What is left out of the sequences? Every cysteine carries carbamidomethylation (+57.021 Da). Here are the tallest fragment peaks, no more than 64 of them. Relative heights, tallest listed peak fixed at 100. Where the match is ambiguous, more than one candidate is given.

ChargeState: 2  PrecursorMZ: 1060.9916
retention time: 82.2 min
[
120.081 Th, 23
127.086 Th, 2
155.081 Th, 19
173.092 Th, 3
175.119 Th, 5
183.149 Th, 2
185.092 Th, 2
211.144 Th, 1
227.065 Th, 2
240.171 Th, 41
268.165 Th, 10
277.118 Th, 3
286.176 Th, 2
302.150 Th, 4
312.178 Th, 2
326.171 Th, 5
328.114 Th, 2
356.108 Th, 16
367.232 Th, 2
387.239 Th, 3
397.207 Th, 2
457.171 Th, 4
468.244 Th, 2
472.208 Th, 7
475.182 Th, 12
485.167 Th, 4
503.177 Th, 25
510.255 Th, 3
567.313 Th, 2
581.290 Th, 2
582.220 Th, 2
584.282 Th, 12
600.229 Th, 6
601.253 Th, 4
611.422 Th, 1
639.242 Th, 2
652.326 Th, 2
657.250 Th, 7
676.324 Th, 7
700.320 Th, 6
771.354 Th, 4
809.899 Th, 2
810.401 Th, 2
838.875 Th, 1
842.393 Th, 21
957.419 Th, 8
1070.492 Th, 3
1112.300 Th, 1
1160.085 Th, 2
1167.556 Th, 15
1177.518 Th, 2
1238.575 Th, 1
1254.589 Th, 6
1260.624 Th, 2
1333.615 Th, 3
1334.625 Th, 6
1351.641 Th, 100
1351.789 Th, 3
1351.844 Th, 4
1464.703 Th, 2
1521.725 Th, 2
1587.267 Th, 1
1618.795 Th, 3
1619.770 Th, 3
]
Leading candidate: (pyro)-QDEFPGIPSPLDAAVECHR
Est. probability: 0.99
Close rivals: -
Mods: cyclisation to pyroglutamate on the N-terminus | Chemical formula: C92H137N25O31S | Precursor error: +2.5 ppm | Matched intensity: 81% | Bond coverage: 16 of 18 | Protein's organism: Homo sapiens | Neutral mass: 2119.969 Da | Order not fixed by the main ion series: Q1-D2, P10-L11
What each peak is:
- 120.081: immonium F
- 127.086: int. PG-28
- 155.081: int. PG
- 175.119: y1
- 183.149: int. IP-28
- 185.092: int. PS
- 211.144: int. IP
- 227.065: b2
- 268.165: int. PGI
- 277.118: int. EF
- 302.150: int. FPG
- 312.178: y2
- 326.171: int. PLD
- 328.114: a3
- 356.108: b3
- 397.207: int. PLDA
- 468.244: int. PLDAA
- 472.208: y3
- 475.182: a4
- 485.167: b4-18
- 503.177: b4
- 510.255: int. PSPLD
- 567.313: int. PLDAAV
- 581.290: int. PSPLDA
- 582.220: b5-18
- 584.282: y10^2
- 600.229: b5
- 601.253: y4
- 639.242: b6-18
- 657.250: b6
- 676.324: y12^2
- 700.320: y5
- 771.354: y6
- 809.899: y15^2
- 810.401: y15^2 M+1
- 842.393: y7
- 957.419: y8
- 1167.556: y10
- 1254.589: y11
- 1334.625: y12-17
- 1351.641: y12
- 1618.795: y15

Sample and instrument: The analysed material came from Homo sapiens. Recorded for this sample: clinical group: histologically normal; time: adult; material: gallbladder; extract: basic reversed-phase peptide fractionation; method: basic reversed-phase fractionation, LTQ Orbitrap Elite; fraction: 11. Dissociation method: HCD.